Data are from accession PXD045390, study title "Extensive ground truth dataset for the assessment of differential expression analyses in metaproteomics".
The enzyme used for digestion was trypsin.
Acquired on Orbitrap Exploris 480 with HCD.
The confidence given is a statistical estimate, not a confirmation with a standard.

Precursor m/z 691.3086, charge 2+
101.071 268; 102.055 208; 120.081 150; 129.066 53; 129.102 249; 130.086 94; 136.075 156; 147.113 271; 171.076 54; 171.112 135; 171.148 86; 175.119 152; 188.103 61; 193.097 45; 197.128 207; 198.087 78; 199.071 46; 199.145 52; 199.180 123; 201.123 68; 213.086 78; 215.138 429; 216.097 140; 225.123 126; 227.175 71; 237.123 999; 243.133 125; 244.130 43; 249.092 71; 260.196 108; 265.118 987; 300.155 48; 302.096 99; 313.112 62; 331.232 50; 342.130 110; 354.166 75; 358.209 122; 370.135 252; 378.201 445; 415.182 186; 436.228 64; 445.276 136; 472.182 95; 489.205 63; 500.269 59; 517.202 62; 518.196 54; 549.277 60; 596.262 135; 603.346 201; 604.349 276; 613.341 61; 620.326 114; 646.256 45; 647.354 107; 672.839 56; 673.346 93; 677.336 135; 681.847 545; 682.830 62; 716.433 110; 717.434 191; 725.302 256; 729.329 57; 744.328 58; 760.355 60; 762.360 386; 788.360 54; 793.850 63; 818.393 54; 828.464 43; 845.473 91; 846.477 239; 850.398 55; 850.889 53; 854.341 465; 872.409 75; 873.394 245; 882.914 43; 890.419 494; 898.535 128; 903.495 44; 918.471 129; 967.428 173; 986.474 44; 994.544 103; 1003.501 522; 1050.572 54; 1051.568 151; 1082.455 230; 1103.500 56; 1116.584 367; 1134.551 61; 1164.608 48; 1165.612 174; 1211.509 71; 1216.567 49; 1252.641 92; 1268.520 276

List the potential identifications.
* IGEDIEEC[Carbamidomethyl]GGFR, probability 99%

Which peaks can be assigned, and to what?
175.119 is y1, 436.228 is y4, 596.262 is y5, 725.302 is y6, 854.341 is y7, 967.428 is y8, 1082.455 is y9, 1211.509 is y10, 1268.520 is y11, 171.112 is b2, 300.155 is b3, 415.182 is b4, 102.055 is imm. E, 120.081 is imm. F
Probably co-isolated: TYLLQDSDGQIK (2+, m/z 690.85): 147.113 is y1, 260.196 is y2, 265.118 is b2, 378.201 is b3, 445.276 is y4, 762.360 is y7, 890.419 is y8, 1003.501 is y9, 1116.584 is y10